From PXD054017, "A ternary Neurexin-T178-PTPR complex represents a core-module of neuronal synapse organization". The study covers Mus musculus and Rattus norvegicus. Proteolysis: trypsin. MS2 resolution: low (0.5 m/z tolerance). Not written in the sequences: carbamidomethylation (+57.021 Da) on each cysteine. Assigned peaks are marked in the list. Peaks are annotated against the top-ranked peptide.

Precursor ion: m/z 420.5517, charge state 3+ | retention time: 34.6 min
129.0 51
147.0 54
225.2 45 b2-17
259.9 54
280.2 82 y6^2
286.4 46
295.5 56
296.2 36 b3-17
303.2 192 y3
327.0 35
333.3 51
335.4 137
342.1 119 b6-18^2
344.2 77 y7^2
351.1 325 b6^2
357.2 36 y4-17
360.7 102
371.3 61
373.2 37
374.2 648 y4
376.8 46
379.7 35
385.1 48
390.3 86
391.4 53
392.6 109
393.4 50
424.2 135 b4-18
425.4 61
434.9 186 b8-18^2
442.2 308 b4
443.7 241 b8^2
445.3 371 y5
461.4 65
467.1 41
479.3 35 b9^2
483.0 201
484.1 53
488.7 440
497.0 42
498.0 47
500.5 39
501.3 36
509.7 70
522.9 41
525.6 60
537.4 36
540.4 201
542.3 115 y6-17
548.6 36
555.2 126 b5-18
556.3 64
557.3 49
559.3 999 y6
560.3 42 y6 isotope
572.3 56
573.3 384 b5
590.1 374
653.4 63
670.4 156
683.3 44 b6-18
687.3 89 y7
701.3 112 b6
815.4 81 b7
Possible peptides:
#1 QLAEMQNAAGVK - confident, 99%
PTMs: none; Calculated monoisotopic mass: 1258.6340 Da; Precursor error: -0.6 ppm; Observed mass: 1258.633 Da